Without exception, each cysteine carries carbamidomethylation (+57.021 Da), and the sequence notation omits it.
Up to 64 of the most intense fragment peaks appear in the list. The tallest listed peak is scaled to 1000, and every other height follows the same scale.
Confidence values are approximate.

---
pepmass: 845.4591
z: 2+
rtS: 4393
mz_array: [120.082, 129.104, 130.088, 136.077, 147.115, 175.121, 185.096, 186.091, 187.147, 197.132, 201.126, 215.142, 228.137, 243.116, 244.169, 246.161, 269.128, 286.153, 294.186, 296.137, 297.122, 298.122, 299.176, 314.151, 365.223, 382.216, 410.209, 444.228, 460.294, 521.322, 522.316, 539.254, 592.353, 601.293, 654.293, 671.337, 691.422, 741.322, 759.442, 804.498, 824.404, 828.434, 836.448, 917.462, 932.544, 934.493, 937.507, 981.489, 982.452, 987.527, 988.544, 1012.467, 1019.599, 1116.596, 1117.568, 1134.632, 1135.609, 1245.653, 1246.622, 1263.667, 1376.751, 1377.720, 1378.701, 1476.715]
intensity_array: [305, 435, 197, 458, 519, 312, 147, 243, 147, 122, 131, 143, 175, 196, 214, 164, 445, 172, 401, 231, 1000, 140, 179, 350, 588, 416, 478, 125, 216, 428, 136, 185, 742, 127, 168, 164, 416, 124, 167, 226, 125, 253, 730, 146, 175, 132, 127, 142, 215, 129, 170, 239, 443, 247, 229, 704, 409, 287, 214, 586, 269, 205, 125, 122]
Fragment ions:
ion	m/z
b4-NH3	297.122
y6	592.353
p-H2O²⁺	836.448
y11	1134.632
y3	365.223
y12	1263.667
y1	147.115
b5-NH3	410.209
y10	1019.599
y1-H2O	129.104
y5	521.322
y7	691.422
y2	294.186
b4	314.151
immonium F	120.082
y12-H2O	1245.653
y13	1376.751
b2	186.091
b4-H2O	296.137
y8	804.498
b10-NH3	982.452
y1-NH3	130.088
b3	243.116
b6-NH3	539.254
int. GGAL	299.176
int. VAG	228.137
a4	286.153
b10-H2O	981.489
b15-H2O	1378.701
b8-NH3	741.322
Proposed sequence: QGGALEDSQLVAGVAFK
Match confidence: very high
Chemical formula: C74H120N20O25; Protein match: T-complex protein 1 subunit eta (CCT7, Q99832); Residues: 201-217; Peptide ends: one end was not made by the enzyme; Residues whose order the peaks leave open: Q1-G2, S8-Q9, G13-V14

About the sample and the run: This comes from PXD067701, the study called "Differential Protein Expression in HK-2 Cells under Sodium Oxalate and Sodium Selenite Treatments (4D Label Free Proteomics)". The sample analysed here came from Homo sapiens. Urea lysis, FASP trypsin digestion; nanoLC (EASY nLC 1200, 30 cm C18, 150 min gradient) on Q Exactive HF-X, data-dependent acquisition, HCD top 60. The sample: strain: HK-2; material: cells. The digesting enzyme was trypsin. Fragmentation mode: HCD.